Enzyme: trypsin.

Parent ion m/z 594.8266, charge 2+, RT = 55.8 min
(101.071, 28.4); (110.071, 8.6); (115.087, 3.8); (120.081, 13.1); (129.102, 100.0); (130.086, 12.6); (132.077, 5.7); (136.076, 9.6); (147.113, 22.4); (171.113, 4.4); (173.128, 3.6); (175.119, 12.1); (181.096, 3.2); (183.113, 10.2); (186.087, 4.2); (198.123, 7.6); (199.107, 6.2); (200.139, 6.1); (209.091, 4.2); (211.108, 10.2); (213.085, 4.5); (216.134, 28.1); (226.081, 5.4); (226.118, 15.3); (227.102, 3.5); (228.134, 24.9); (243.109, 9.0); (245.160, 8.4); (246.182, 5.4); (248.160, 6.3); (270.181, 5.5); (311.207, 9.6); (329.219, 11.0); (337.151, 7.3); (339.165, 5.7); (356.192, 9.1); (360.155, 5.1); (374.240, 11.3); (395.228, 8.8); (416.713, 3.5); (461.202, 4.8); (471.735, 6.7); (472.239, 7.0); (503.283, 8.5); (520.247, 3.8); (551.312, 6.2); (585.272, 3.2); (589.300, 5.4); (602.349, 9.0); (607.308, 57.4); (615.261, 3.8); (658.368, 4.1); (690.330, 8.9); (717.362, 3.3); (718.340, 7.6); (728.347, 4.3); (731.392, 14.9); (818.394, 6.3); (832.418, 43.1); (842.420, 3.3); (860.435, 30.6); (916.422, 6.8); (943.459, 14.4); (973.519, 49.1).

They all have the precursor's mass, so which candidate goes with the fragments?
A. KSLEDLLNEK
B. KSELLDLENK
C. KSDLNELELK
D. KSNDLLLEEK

Answer: A (KSLEDLLNEK).

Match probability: 90%
Next best: SKLEDLLNEK, probability 10%
Interpreted peaks, taking the likeliest candidate: y1-H2O 129.10, y1-NH3 130.09, y1 147.11, b2-H2O 198.12, b2-NH3 199.11, b2 216.13, b3-H2O 311.21, b3 329.22, y4 503.28, y6 731.39, y7-H2O 842.42, y7 860.44, y8 973.52
Probably co-isolated: LNQPQPDFTK (2+), giving b2 228.13, y2 248.16, b3 356.19, y3 395.23, y5 607.31, y7 832.42